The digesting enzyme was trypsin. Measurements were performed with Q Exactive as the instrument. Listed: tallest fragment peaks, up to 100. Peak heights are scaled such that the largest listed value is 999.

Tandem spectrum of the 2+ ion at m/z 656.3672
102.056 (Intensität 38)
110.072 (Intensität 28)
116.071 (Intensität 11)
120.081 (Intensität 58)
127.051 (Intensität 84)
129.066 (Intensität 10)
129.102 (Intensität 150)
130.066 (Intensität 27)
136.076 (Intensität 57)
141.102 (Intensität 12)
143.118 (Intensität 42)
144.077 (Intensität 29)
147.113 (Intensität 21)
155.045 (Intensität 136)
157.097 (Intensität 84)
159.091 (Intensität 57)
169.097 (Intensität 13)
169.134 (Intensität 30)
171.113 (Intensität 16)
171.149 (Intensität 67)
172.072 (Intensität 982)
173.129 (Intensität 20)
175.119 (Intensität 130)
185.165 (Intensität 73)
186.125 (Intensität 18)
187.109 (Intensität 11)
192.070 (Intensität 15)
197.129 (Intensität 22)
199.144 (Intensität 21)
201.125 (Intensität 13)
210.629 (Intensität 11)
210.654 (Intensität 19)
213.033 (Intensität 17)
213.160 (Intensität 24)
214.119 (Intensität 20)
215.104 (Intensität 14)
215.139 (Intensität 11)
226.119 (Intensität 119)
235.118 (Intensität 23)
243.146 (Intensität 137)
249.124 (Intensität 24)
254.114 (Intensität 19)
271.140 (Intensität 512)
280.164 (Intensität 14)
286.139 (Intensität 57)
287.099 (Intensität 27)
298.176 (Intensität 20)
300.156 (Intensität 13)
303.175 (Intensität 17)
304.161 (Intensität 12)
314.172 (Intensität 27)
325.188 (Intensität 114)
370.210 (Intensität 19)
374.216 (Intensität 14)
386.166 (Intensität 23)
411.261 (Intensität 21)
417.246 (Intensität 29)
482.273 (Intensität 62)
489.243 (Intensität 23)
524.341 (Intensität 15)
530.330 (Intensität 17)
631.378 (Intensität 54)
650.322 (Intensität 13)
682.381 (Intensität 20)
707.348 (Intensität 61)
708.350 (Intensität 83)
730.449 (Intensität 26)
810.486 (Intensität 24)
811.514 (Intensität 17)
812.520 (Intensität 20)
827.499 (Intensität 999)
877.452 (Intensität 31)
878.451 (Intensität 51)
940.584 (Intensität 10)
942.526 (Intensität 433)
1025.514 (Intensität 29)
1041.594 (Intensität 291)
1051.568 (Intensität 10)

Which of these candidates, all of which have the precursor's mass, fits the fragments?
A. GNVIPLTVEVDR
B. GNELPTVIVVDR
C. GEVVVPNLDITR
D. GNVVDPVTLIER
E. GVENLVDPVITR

Option D: GNVVDPVTLIER.

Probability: 0.99
Marked peaks:
mz,ion
827.499,y7
172.072,b2
271.140,b3
942.526,y8
1041.594,y9
243.146,a3
155.045,b2-NH3
175.119,y1
171.149,int VV-CO
631.378,y5
102.056,immonium E
169.134,int PV-CO
417.246,y3
144.077,a2
314.172,int VVD
730.449,y6
197.129,int PV
411.261,int PVTL
199.144,int VV
214.119,int NV
298.176,int PVT
173.129,int VT-CO
254.114,b3-NH3
370.210,b4
186.125,int NV-CO
530.330,y4
524.341,int PVTLI
280.164,int PVT-H2O
215.104,int VD
201.125,int VT
304.161,y2
215.139,int TL
187.109,int VD-CO